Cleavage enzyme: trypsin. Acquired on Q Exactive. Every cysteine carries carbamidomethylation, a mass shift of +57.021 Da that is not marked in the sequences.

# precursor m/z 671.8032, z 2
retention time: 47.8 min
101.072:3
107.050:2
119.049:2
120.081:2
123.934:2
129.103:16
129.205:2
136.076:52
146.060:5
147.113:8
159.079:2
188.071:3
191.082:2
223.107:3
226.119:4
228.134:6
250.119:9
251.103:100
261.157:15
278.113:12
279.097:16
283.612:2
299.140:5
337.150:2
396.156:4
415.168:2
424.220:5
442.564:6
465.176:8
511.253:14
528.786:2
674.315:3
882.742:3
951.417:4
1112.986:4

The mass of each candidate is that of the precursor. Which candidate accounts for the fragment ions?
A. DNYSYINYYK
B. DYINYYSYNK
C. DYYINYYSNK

DYINYYSYNK (B). The number of matched b and y ions is 1 for A, 7 for B and 5 for C.

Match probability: 99%
Assignments:
mz,ion
147.113,y1
261.157,y2
424.220,y3
511.253,y4
674.315,y5
951.417,y7
279.097,b2
129.103,y1-H2O
251.103,a2
228.134,internal-IN
250.119,internal-NY-CO
278.113,internal-NY
136.076,imm(Y)